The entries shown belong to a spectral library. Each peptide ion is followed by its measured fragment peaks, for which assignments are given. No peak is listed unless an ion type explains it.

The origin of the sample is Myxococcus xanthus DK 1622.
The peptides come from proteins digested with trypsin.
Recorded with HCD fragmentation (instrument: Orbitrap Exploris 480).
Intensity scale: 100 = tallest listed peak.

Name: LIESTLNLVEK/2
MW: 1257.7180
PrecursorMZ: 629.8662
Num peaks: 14
258.1466 4 y2-H2O
276.1574 5 y2
356.2186 6 b3
375.2278 5 y3
442.2638 2 internal-TLNL
488.3149 4 y4
602.3528 13 y5
715.4329 10 y6
799.4432 6 y7-NH3
816.4811 12 y7
903.5147 36 y8
1014.5449 14 y9-H2O
1032.5566 100 y9
1145.6412 8 y10
How sure: confident